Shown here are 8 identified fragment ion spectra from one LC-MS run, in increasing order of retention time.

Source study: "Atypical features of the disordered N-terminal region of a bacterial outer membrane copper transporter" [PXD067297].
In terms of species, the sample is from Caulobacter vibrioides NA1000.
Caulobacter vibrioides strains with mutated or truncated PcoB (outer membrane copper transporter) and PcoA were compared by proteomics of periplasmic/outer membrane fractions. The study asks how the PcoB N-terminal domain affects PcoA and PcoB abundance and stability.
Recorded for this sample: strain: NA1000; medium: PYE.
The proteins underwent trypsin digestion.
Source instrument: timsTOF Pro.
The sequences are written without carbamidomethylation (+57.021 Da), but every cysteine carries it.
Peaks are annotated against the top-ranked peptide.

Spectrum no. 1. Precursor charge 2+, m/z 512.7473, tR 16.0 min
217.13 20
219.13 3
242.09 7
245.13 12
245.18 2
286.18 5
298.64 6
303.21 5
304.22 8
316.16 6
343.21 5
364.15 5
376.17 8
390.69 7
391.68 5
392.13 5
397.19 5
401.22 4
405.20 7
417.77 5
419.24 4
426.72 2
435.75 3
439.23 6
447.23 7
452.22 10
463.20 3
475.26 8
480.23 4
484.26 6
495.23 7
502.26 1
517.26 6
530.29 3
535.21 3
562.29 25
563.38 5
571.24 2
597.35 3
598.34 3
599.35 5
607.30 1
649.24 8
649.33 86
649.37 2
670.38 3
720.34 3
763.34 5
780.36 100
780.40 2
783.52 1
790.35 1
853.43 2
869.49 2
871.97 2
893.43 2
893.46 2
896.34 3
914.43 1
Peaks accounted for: y2 303.21, y4 475.26, y5 562.29, y6 649.33, y7 780.36, y7++ 390.69, y8 893.46, y8++ 447.23, b2 245.13, b3 376.17, b4 463.20, y2-NH3 286.18, y6-H2O++ 316.16, y7-NH3 763.34, a2 217.13
Rank 1: MLMSSGDKR (near certain, 99%)
Monoisotopic mass: 1023.4841 Da
Source protein: TolB protein (CCNA_00115, A0A0H3C2S9)

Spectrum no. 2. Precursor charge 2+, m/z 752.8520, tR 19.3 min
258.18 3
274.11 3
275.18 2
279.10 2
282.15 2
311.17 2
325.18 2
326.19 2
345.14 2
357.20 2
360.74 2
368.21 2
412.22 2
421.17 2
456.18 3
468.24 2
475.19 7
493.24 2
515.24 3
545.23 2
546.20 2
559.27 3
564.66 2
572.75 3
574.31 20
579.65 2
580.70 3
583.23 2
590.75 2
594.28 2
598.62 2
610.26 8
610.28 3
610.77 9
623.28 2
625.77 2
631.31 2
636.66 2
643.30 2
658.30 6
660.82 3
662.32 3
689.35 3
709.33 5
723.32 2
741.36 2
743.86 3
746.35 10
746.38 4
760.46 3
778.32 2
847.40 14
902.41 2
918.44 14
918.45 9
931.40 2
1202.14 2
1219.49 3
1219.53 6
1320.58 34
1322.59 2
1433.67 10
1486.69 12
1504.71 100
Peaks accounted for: y4 574.31, y6 746.35, y7 847.40, y8 918.44, y11 1219.53, y11++ 610.26, y12 1320.58, y13 1433.67, b7 658.30, b10 931.40, y9-H2O++ 515.24, y10-H2O++ 572.75, b4-H2O 325.18, a3 258.18, prec 1504.71, internal-ATGD 345.14
Rank 1: ALTGDQ[+0.9840]ATGDHYVR (very likely, 95%)
Monoisotopic mass: 1503.6954 Da
Source protein: Anti-anti sigma factor/receiver protein PhyR (phyR, A0A0H3CBZ6)

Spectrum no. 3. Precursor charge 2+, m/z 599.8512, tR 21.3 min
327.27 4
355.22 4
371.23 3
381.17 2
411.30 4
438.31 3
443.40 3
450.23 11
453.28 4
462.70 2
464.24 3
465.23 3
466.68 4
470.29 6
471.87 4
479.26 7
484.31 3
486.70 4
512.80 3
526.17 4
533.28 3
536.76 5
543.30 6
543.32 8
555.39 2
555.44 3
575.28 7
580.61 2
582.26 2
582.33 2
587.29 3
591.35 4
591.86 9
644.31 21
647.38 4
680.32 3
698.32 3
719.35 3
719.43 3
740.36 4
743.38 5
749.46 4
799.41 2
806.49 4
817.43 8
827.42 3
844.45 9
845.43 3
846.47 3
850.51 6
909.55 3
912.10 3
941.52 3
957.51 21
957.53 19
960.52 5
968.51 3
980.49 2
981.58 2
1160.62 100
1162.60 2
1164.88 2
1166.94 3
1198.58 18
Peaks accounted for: y4 450.23, y5 587.29, y6 644.31, y7 743.38, y8 844.45, y9 957.53, y9++ 479.26, y10++ 543.32, b5 555.39, b7 749.46, b8 850.51, y8-NH3 827.42, b4-H2O 438.31, a3 327.27, prec-NH3++ 591.35, internal-LTVG 371.23
Rank 1: IKLTVGHTMAK (near certain, 99%)
Monoisotopic mass: 1197.6904 Da
Source protein: Multicopper oxidase PcoA (CCNA_01015, A0A0H3C598)

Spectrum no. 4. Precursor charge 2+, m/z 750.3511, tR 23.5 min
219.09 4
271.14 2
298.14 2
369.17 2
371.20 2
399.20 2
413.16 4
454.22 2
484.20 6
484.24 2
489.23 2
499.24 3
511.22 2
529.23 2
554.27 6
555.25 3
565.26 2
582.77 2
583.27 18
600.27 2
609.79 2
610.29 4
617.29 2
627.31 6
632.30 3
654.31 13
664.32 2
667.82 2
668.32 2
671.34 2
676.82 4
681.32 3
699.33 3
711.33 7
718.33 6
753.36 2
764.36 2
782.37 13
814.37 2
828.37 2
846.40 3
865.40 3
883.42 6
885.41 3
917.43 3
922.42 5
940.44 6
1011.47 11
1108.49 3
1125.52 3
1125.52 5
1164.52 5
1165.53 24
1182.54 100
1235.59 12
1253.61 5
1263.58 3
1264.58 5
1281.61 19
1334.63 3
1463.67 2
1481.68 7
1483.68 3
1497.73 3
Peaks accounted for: y2 219.09, y5 489.23, y7 617.29, y8 718.33, y10 846.40, y11 917.43, b3 298.14, b4 369.17, b5 484.20, b6 583.27, b7 654.31, b8 711.33, b9 782.37, b10 883.42, b11 940.44, b12 1011.47, b13 1125.52, b14 1182.54, b15 1281.61, y10-H2O 828.37, b6-H2O 565.26, b9-H2O 764.36, b10-H2O 865.40, b11-H2O 922.42, b13-NH3 1108.49, b14-H2O 1164.52, b15-H2O 1263.58, b15-NH3 1264.58, b16-H2O 1334.63, a15 1253.61, internal-NGV 271.14, internal-PEAD 413.16
Rank 1: APEADVAGATGANGVAE (near certain, 99%)
Monoisotopic mass: 1498.6900 Da
Source protein: Vitamin B12 receptor (CCNA_01826, A0A0H3C7I0)

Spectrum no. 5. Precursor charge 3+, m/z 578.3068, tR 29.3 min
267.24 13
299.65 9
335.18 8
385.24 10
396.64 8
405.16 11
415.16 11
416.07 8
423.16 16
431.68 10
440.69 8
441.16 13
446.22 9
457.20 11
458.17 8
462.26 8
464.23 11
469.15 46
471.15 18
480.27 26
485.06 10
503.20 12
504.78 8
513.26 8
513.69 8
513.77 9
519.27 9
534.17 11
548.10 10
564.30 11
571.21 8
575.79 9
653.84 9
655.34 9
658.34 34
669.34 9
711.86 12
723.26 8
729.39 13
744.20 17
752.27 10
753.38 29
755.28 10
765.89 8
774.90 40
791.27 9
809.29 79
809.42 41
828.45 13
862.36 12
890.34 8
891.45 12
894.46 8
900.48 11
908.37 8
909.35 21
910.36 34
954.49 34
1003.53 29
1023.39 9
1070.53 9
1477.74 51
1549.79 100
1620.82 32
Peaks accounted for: y4 480.27, y6 753.38, y8 1003.53, y9++ 575.79, y11++ 653.84, y13 1477.74, y14++ 774.90, y4-H2O 462.26
Rank 1: LAAGNGVFLHCLPAHR (very likely, 85%)
Monoisotopic mass: 1731.8991 Da
Source protein: Ornithine carbamoyltransferase (argF, Q9A653)

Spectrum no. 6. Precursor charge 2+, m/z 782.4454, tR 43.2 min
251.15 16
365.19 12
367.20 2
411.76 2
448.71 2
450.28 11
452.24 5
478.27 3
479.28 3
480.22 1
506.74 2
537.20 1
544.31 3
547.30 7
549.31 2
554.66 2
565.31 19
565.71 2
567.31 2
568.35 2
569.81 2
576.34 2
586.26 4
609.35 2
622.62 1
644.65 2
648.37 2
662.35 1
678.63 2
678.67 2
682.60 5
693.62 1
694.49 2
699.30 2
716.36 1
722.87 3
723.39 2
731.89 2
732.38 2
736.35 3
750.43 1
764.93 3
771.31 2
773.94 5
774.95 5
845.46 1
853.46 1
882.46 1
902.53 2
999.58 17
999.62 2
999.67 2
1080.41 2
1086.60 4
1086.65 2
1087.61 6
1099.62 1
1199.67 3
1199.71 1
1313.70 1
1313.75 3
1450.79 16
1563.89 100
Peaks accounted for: y8 902.53, y9 999.58, y10 1086.60, y11 1199.71, y12 1313.75, y13 1450.79, b2 251.15, b3 365.19, b4 478.27, b5 565.31, b6 662.35, y12-H2O++ 648.37, b5-H2O 547.30, b7-NH3 732.38, b8-NH3 845.46, a4 450.28, prec-NH3++ 773.94
Rank 1: LHNLSPSISVLLDR (very likely, 85%)
Monoisotopic mass: 1562.8780 Da
Source protein: Phosphogluconate dehydratase (edd, A0A0H3CB86)

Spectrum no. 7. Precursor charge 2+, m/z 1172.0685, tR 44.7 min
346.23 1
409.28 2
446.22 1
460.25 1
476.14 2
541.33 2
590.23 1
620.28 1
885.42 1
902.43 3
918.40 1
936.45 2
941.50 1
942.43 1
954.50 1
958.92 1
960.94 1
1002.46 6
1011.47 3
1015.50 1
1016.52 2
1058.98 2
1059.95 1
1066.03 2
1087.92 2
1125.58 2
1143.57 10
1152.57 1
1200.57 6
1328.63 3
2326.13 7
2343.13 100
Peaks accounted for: y4 460.25, y5 620.28, y9 1002.46, y11 1200.57, y12 1328.63, y17++ 958.92, y19++ 1058.98, b5 541.33, b8 902.43, b9 1015.50, b10 1143.57, b4-H2O 409.28, prec 2343.13
Rank 1: ILSINDDMIQPTPDVACDAVR (very likely, 90%)
Monoisotopic mass: 2342.1246 Da
Source protein: Chemotaxis protein CheW (cheW, O87715)

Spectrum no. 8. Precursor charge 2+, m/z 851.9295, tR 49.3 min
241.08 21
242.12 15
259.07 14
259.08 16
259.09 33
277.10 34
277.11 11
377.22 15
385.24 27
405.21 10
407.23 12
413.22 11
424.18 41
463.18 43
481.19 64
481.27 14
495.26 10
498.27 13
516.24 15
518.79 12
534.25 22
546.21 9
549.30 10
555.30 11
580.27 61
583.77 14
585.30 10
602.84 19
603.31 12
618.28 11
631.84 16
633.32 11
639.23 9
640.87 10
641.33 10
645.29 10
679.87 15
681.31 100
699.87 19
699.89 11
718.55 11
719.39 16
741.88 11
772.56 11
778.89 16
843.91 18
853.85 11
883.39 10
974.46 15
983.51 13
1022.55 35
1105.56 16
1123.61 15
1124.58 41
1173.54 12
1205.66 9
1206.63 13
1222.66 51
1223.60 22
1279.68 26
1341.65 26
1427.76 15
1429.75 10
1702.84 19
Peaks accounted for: y2 277.10, y3 424.18, y4 481.19, y5 580.27, y6 681.31, y9 974.46, b4 385.24, b10 1022.55, b11 1123.61, b12 1222.66, b13 1279.68, y2-H2O 259.09, y4-H2O 463.18, b5-H2O 481.27, b11-H2O 1105.56, b12-H2O++ 602.84, b13-NH3++ 631.84, prec 1702.84, internal-TVGF 405.21
Rank 1: TLVANMVHGVTVGFEE (very likely, 85%)
Monoisotopic mass: 1701.8396 Da
Source protein: Large ribosomal subunit protein uL6 (rplF, B8H4E9)